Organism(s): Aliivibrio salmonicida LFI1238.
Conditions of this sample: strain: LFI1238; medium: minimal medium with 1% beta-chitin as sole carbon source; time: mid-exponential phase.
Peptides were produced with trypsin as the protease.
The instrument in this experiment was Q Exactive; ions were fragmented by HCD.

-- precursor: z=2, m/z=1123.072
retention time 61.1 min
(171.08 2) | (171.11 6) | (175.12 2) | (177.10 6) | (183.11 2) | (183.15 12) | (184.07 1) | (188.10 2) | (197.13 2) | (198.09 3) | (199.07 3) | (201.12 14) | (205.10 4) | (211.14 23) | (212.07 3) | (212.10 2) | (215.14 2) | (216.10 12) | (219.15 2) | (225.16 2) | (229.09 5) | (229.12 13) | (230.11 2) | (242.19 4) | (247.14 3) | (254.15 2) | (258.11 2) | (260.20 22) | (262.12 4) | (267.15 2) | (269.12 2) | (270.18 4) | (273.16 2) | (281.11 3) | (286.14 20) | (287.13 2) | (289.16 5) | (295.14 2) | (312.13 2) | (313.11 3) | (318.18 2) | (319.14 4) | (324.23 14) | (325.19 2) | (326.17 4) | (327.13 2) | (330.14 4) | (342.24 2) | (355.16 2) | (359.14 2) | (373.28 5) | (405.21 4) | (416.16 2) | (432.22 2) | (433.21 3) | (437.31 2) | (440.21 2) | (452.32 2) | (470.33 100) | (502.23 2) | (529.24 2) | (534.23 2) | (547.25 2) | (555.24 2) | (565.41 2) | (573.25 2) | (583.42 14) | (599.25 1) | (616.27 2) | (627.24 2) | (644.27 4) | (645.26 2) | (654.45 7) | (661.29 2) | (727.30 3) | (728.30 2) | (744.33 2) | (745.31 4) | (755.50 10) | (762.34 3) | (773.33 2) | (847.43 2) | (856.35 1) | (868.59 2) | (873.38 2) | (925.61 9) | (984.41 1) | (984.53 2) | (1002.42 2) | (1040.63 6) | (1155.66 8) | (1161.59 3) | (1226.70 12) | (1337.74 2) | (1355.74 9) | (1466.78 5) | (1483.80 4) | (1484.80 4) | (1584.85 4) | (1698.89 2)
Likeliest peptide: DLGFNNTQEADDGLTALPLLK, almost certain
Modifications: none; Calculated monoisotopic mass: 2244.1274 Da; Intensity explained: 82%; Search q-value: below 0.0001; Protein: Chemotaxis protein CheY-3 (cheY, B6EJB9)
Identified fragments: LG internal 171.11, GF-CO internal 177.10, LP-CO internal 183.15, NT-CO internal 188.10, LT-H2O internal 197.13, NT-H2O internal 198.09, a2 201.12, GF internal 205.10, LP internal 211.14, TQ-H2O internal 212.10, LT internal 215.14, NT internal 216.10, NN internal 229.09, b2 229.12, TQ internal 230.11, y2-H2O 242.19, QE internal 258.11, y2 260.20, FN internal 262.12, b3 286.14, NNT-H2O internal 312.13, LGF internal 318.18, GFN internal 319.14, LPL internal 324.23, NNT internal 330.14, y3 373.28, a4 405.21, LGFN internal 432.22, b4 433.21, LPLL internal 437.31, y4-H2O 452.32, y4 470.33, b5-H2O 529.24, b5 547.25, y5 583.42, b6-NH3 644.27, y6 654.45, b6 661.29, b7-H2O 744.33, b7-NH3 745.31, y7 755.50, b7 762.34, y8 868.59, b8-NH3 873.38, y9 925.61, b9-NH3 1002.42, y10 1040.63, y11 1155.66, y12 1226.70, y13-H2O 1337.74, y13 1355.74, y14-NH3 1466.78, y14 1483.80, y14 iso1 1484.80, y15 1584.85, y16 1698.89